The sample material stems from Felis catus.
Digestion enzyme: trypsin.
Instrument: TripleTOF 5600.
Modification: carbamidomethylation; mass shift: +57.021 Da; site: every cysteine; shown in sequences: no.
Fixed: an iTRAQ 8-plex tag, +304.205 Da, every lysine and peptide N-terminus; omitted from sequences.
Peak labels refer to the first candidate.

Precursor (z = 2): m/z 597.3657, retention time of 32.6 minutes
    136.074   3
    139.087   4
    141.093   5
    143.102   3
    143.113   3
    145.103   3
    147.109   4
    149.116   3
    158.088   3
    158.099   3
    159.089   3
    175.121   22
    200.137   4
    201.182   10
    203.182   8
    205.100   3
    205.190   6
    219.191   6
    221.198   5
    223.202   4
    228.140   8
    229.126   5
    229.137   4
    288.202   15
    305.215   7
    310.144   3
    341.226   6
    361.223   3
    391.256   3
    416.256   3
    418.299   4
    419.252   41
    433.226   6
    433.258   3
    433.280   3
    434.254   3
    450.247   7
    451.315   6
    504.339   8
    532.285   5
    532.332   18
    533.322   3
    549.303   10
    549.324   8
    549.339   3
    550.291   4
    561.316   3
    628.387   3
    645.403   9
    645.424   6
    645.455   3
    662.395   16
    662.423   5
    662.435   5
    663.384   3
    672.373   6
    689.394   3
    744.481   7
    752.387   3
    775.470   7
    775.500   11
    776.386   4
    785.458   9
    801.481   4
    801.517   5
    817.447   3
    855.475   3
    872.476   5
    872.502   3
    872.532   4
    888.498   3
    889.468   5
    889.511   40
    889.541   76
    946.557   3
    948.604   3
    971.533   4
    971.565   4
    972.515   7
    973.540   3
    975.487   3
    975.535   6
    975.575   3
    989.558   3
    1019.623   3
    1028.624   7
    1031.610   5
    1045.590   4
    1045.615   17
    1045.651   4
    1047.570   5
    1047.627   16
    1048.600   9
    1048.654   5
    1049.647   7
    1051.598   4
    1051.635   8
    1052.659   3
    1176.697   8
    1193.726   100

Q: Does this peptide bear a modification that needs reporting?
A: No.

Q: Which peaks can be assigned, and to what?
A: y1 +R 175.121, y4 +GFA 450.247, y5 +V 549.324, y6 +I 662.395, y7 +I 775.470, b1 +N 419.252, b2 +I 532.332, b3 +I 645.424, b4 +V 744.481, b5 +G 801.517, b7 +FA 1019.623, y2-NH3 229.126, y4-NH3 433.226, y5-NH3 532.285, b3-NH3 628.387, a1 391.256, a2 504.339, parent 1193.726, whole tag 305.215

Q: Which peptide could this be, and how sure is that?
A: NIIVGFAR (very strong)

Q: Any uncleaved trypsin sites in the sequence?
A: No missed cleavages.

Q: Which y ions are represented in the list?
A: y1, y4, y5, y6 and y7.

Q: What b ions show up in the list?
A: b1, b2, b3, b4, b5 and b7.